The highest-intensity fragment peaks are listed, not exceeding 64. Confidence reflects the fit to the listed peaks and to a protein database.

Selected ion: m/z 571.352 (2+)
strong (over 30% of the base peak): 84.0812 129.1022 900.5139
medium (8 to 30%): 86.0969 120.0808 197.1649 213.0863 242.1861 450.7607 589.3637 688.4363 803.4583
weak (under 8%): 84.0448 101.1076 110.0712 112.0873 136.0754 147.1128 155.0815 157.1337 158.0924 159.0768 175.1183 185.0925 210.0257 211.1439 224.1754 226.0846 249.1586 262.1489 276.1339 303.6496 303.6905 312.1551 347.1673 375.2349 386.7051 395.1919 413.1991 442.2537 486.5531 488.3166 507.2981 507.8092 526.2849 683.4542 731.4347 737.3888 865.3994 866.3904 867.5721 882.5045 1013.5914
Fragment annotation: 175.1183 [y1+], 262.1489 [y2+], 375.2349 [y3+], 488.3166 [y4+], 589.3637 [y5+], 688.4363 [y6+], 803.4583 [y7+], 900.5139 [y8+], 450.7607 [y8++], 1013.5914 [y9+], 507.2981 [y9++], 242.1861 [b2+], 158.0924 [y1-NH3+], 882.5045 [y8-H2O+], 442.2537 [y8-NH3++], 224.1754 [b2-H2O+], 101.1076 [a1+], 185.0925 [int(PD-CO)], 211.1439 [int(LP)], 213.0863 [int(PD)], 312.1551 [int(PDV)], 413.1991 [int(PDVT)], 526.2849 [int(PDVTI)], 84.0812 [Imm-K-NH3], 86.0969 [Imm-L/I], 112.0873 [Imm-R-NH3]
Matches:
1. KLPDVTILSR, 99%
Calculated mass: 1140.6867 Da; Share of listed intensity explained: 64%; Backbone bonds with an ion: 9 of 9; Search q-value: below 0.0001; Order not fixed by the main ion series: none

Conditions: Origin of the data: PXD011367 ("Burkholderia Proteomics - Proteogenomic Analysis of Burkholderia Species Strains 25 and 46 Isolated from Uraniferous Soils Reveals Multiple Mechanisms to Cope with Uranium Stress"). The sample is from Burkholderia sp. H5.7(2011). Conditions of this sample: strain: SRS-46; genome: SAMN08567954; material: cells; treatment: uranyl nitrate; dose: 1000 µM uranium; time: 1 day; medium: 4 M medium with 0.04% yeast extract. Protease used: trypsin. MS/MS acquired on Q Exactive.